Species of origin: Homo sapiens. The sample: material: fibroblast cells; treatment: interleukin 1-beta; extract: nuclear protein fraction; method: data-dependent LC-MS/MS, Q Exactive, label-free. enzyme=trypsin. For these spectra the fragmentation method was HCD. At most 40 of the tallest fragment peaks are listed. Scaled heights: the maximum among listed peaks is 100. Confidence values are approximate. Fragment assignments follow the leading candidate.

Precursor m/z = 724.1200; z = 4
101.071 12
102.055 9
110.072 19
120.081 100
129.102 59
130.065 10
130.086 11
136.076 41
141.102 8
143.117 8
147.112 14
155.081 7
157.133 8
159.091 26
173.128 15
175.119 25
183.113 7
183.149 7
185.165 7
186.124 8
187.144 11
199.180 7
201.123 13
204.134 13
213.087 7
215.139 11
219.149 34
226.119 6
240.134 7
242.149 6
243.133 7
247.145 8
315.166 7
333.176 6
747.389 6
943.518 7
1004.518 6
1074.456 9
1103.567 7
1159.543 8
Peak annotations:
* 120.081 = immonium F
* 129.102 = y1-H2O
* 219.149 = a2
* 159.091 = immonium W
* 147.112 = y1
* 204.134 = y2
* 101.071 = immonium Q
* 130.086 = y1-NH3
* 102.055 = immonium E
* 247.145 = b2
* 186.124 = y2-H2O
* 315.166 = y3-H2O
* 333.176 = y3
* 747.389 = y7
* 1004.518 = y9
Candidate: VFSIC(+57.02)RGEGEGQIWGLVEKETAIEGK with an M+1 precursor (weak)
Precursor neutral mass: 2892.451 Da (M+1 peak)